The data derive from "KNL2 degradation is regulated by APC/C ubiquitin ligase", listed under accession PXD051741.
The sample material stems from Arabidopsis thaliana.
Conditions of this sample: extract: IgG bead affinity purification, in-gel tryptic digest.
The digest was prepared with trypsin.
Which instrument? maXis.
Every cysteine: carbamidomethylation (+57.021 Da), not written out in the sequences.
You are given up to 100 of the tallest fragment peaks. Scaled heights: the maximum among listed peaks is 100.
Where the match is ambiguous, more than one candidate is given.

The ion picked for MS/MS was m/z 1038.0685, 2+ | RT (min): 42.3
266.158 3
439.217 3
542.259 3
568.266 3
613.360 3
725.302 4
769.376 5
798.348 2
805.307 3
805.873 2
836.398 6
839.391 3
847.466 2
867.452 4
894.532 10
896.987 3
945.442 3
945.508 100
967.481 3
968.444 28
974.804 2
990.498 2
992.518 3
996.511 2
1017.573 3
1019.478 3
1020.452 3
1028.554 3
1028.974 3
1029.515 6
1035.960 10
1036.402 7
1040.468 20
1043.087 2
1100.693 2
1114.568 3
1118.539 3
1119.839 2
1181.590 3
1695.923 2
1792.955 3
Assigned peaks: {"613.360": "y5", "894.532": "y8", "1695.923": "y15", "1792.955": "y16", "896.987": "y16 2+", "945.508": "y17 2+", "1181.590": "b11", "542.259": "internal-PPAFE"}
Top hit: GKPPPAFEQTQPALPVLER, probability 90%
Matched intensity: 45%
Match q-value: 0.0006